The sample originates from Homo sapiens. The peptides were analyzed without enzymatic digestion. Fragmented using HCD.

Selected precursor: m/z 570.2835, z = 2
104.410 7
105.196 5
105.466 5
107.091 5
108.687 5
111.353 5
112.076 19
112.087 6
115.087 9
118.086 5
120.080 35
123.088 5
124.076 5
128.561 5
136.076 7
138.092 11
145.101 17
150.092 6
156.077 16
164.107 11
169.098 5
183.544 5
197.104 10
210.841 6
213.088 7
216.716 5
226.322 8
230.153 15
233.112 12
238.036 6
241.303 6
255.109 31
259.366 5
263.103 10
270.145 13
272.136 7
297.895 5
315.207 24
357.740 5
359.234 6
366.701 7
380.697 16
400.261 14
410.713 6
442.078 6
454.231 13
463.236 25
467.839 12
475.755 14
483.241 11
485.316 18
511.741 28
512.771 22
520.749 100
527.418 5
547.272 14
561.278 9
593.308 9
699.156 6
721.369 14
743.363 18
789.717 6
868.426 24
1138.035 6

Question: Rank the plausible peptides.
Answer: DRFQGRFDV (confident, 99%)

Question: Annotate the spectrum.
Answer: 118.086 (y1 +V); 233.112 (y2 +D); 593.308 (y5 +GRF); 721.369 (y6 +Q); 868.426 (y7 +F); 512.771 (y8 2+ +R); 272.136 (b2 +DR); 547.272 (b4 +FQ); 380.697 (b6 2+ +GR); 454.231 (b7 2+ +F); 511.741 (b8 2+ +D); 255.109 (b2-NH3); 743.363 (b6-NH3); 561.278 (precursor-H2O 2+); 112.087 (imm(R-NH3)); 120.080 (imm(F))

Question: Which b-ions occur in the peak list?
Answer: b2, b4, b6, b7 and b8.